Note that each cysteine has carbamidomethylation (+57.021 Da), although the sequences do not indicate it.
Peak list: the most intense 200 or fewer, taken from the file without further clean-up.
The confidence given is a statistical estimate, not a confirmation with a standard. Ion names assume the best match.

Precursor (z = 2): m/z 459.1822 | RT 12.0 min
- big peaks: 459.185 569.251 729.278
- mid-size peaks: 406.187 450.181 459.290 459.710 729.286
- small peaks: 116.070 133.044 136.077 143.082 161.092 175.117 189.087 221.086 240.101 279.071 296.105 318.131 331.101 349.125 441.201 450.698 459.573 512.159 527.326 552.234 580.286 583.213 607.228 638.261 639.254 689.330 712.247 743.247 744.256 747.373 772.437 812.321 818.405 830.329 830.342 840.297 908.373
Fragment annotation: 175.117: y1, 406.187: y3, 569.251: y4, 729.278: y5, 830.329: y6, 189.087: b2, 583.213: b5, 743.247: b6, 712.247: y5-NH3, 812.321: y6-H2O, 331.101: b3-H2O, 161.092: a2, 450.181: p-H2O^2, 459.185: p^2, 133.044: C(cam) immonium, 136.077: Y immonium, 744.256: b6+i
Rank 1: STCYACR (confidence 0.99)
Molecular formula: C35H56N12O13S2
Error: -3.6 ppm
Bonds covered: 6 of 6

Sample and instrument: The digesting enzyme was trypsin.